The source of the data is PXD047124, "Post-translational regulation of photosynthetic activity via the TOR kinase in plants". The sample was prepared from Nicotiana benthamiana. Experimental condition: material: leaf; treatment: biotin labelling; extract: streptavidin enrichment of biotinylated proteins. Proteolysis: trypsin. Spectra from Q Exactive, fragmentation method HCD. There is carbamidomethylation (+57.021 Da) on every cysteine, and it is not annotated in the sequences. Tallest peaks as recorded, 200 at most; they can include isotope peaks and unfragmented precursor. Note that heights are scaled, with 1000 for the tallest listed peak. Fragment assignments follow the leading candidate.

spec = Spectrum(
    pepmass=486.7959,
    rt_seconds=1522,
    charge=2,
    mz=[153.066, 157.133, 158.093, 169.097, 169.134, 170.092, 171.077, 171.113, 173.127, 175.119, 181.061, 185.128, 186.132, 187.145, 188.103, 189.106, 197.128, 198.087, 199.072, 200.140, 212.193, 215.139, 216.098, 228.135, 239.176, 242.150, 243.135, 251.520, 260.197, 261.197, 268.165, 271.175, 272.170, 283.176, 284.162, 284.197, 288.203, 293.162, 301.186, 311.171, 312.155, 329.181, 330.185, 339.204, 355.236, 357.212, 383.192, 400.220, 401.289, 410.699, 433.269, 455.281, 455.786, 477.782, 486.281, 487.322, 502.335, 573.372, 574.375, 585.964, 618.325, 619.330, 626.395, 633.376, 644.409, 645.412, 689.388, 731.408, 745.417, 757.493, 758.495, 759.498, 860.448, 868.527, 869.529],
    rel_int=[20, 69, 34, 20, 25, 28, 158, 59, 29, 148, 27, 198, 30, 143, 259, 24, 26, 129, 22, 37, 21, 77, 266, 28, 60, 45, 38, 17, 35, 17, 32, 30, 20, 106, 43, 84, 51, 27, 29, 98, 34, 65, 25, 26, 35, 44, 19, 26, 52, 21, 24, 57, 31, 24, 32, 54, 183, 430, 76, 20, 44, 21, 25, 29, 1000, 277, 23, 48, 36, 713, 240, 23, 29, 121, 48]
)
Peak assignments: 175.119 y1 +R | 288.203 y2 +I | 401.289 y3 +L | 502.335 y4 +T | 573.372 y5 +A | 644.409 y6 +A | 757.493 y7 +L | 216.098 b2 +QS | 329.181 b3 +L | 400.220 b4 +A | 158.093 y1-NH3 | 271.175 y2-NH3 | 626.395 y6-H2O | 198.087 b2-H2O | 199.072 b2-NH3 | 311.171 b3-H2O | 312.155 b3-NH3 | 383.192 b4-NH3 | 188.103 a2 | 301.186 a3 | 157.133 int(LA-CO) | 185.128 int(LA) | 187.145 int(TL-CO) | 197.128 int(TL-H2O) | 215.139 int(TL) | 357.212 int(LAAT) | 186.132 int(LA) isotope | 189.106 a2 isotope | 330.185 b3 isotope | 574.375 y5 isotope | 645.412 y6 isotope | 758.495 y7 isotope | 759.498 y7 2nd isotope
Rank 1: QSLAATLIR (prob. 75%)